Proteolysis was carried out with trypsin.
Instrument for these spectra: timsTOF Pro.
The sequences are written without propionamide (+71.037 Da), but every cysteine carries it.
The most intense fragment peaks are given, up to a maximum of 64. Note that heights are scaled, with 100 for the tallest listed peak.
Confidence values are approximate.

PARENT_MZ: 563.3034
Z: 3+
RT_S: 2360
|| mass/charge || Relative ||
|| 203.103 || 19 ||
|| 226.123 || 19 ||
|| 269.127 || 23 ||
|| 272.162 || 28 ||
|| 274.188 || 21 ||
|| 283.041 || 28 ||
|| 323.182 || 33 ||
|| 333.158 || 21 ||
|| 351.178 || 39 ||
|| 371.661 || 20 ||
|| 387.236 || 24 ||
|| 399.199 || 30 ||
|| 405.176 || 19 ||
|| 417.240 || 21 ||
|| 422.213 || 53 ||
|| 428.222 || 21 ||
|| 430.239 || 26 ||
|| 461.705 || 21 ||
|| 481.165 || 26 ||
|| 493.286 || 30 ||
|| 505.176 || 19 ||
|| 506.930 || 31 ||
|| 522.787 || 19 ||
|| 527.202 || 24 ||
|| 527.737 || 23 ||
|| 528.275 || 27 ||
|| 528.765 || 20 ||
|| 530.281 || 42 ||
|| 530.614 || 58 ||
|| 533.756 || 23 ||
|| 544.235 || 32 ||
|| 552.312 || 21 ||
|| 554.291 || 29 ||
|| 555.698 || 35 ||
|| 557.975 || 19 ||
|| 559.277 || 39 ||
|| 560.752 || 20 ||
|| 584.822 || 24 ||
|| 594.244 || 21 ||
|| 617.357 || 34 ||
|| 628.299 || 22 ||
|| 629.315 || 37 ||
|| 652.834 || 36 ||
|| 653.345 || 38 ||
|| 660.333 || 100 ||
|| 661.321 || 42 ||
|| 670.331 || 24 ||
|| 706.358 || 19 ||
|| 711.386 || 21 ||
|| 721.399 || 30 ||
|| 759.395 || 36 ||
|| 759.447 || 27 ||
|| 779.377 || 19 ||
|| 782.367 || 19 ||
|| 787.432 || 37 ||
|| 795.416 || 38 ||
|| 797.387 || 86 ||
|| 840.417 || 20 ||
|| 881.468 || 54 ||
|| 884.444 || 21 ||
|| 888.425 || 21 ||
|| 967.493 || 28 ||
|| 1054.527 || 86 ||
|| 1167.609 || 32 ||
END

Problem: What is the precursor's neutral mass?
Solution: 1686.888 Da, from (m/z − 1.00728) × 3.

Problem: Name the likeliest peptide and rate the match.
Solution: VAGGVHISGLHTESAPR - 0.99

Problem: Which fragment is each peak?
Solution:
351.178,internal GGVH
399.199,y7^2
430.239,y4
559.277,y5
652.834,y12^2
660.333,y6
721.399,b8
759.395,y15^2
779.377,y7-18
797.387,y7
967.493,y9
1054.527,y10
1167.609,y11

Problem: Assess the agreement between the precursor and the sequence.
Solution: The calculated m/z comes out at 563.3007, for an error of +4.9 ppm.

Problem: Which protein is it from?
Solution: Fatty acid synthase (FASN, P49327), residues 1088 to 1104.

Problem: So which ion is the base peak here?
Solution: m/z 660.333 is identified as y6, representing the last 6 residues (TESAPR), charge 1+.